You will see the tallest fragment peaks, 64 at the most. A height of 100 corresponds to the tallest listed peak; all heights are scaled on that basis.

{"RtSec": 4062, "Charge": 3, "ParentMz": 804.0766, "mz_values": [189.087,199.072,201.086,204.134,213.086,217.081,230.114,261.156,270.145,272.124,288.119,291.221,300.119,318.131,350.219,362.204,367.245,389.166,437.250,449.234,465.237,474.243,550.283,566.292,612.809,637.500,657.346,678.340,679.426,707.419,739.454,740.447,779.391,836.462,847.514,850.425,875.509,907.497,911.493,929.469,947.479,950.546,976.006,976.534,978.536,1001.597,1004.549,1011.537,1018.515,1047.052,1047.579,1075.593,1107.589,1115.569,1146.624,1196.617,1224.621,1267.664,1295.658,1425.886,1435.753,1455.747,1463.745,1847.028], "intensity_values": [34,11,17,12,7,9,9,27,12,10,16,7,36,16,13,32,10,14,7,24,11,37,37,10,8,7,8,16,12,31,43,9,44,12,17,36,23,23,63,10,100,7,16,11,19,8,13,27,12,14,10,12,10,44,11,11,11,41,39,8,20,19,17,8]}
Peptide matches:
- TSEAAEPIRPTAAPAPATQTSTGGK (secure, 99%)
Modified residues: none; Theoretical neutral mass: 2409.2136 Da; Mass error: -2.3 ppm; Matched intensity: 71%; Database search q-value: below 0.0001; Stretches of unproven order: T1-S2, A5-E6, P7-R9, P10-A12, G24-K25
Ion assignments: y10 947.479; y19²⁺ 911.493; y8 779.391; y12 1115.569; a13 1267.664; b13 1295.658; y6 550.283; y10²⁺ 474.243; y9 850.425; b3-H2O 300.119; b2 189.087; y4 362.204; y21²⁺ 1011.537; y3 261.156; y5 449.234; a15 1435.753; y16 1455.747; b15 1463.745; int. EA 201.086; y7 678.340; int. SEA 288.119; b3 318.131; b4 389.166; y22²⁺ 1047.052; y11 1018.515; y2 204.134; int. PTA 270.145; y10-H2O²⁺ 465.237; b12 1224.621; int. SE-H2O 199.072; int. PIR 367.245; int. EAA 272.124; int. PAPATQ 566.292; y10-H2O 929.469; int. SE 217.081; int. TQ 230.114; b12²⁺ 612.809

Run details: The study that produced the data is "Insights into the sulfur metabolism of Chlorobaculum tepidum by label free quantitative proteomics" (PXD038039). The material is from Chlorobaculum tepidum TLS. Conditions of this sample: material: whole cell lysate; time: 40 hours post incubation. Protease used: trypsin. Fragmentation was done with HCD.